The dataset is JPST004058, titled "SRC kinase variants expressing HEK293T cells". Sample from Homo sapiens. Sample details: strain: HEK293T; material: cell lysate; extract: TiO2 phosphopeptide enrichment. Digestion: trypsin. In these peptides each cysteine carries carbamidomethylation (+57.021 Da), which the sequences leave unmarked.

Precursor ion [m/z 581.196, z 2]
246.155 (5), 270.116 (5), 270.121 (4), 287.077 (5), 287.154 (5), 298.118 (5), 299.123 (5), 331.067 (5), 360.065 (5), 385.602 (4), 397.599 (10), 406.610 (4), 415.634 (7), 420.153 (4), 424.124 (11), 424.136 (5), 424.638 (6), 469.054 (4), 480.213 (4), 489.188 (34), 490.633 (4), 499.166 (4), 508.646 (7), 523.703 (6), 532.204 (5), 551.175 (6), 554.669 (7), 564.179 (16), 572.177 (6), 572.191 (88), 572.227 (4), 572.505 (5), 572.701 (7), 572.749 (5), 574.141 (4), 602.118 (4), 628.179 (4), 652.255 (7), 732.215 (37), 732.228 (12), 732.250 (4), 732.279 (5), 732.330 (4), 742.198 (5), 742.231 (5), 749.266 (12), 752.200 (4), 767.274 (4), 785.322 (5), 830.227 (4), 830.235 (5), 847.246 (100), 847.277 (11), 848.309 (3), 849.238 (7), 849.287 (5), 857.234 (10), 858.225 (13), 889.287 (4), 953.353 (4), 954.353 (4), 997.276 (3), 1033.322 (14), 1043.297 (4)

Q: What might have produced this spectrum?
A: QWDY(ph)Y(ph)AR
Probability correct: 99%
Close rivals: nothing close

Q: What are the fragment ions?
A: y2 = 246.16; a2 = 287.15; b2-17 = 298.12; y5^2 = 424.12; y3 = 489.19; y6-17^2 = 508.65; precursor-98^2 = 532.20; precursor-18^2 = 572.19; y4 = 732.22; y5-17 = 830.23; y5 = 847.25; y6 = 1033.32